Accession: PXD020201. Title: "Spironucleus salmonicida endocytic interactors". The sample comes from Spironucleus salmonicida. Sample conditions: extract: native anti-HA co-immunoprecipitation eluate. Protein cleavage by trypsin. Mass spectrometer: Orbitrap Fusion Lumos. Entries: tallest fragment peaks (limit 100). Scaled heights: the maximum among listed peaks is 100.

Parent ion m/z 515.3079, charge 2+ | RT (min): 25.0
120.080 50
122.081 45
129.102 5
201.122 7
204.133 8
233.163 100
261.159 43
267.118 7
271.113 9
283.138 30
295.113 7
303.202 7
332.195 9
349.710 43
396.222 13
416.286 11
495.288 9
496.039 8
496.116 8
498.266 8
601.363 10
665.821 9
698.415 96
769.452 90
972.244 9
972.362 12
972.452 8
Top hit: FIAPGQIVGK
Match confidence: firm
Close rivals: none close
Mods: none | Monoisotopic mass: 1028.6019 Da | Cleavages seen: 6 of 9 | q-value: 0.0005 | Protein: FACT complex subunit (SS50377_19018, V6LCC3) | Location: 567-576 | Neutral mass: 1028.601 Da | Stretches of unproven order: F1-I2, G5-Q6, G9-K10
Assigned peaks:
m/z 233.163: a2
m/z 698.415: y7
m/z 769.452: y8
m/z 120.080: immonium F
m/z 349.710: y7 2+
m/z 261.159: b2
m/z 283.138: internal PGQ
m/z 396.222: internal PGQI
m/z 416.286: y4
m/z 601.363: y6
m/z 332.195: b3
m/z 495.288: internal PGQIV
m/z 204.133: y2
m/z 303.202: y3
m/z 129.102: y1-H2O